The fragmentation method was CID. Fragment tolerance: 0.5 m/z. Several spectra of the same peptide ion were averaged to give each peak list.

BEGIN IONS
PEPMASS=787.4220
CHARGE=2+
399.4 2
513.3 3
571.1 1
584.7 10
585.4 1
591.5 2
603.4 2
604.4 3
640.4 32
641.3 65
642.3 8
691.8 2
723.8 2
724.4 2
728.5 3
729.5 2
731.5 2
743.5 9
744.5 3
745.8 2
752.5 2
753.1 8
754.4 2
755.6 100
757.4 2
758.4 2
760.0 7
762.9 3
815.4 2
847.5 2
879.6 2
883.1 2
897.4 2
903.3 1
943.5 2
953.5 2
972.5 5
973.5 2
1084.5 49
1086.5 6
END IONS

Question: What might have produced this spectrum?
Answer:
- RIENQSSGVIPVM[Oxidation]K (0.99)

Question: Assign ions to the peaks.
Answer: [(641.3, "b5"), (1084.5, "b10"), (642.3, "b5 13C"), (513.3, "b4"), (728.5, "b6"), (603.4, "y5"), (943.5, "a9")]